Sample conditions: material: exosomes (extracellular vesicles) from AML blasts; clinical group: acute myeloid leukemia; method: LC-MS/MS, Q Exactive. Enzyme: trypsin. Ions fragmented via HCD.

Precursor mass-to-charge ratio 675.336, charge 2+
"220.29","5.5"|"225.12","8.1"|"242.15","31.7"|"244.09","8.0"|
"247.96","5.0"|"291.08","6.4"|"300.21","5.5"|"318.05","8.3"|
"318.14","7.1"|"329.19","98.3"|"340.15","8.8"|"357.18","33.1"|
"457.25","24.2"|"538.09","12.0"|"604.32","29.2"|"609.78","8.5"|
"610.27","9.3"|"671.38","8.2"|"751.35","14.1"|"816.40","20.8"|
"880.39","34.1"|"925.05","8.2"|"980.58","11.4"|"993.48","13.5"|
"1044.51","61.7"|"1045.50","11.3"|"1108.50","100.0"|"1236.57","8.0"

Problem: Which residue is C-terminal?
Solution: Arginine (R)

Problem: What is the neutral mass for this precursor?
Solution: 1348.657 Da, calculated as (m/z − 1.00728) × 2.

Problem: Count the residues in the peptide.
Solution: The peptide is 11 residues long.

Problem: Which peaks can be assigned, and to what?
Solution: {"y3": 329.19, "y4": 457.25, "y5": 604.32, "y6": 751.35, "y7": 880.39, "y8": 993.48, "y9": 1108.50, "y10": 1236.57, "b2": 242.15, "b3": 357.18, "y7-CH4SO": 816.40, "y9-CH4SO": 1044.51, "y10-H2O^2+": 609.78, "y10-NH3^2+": 610.27, "b2-NH3": 225.12, "b3-NH3": 340.15, "int(QD)": 244.09}

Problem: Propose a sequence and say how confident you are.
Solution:
1) IQDLEM(ox)FQPGR - almost certain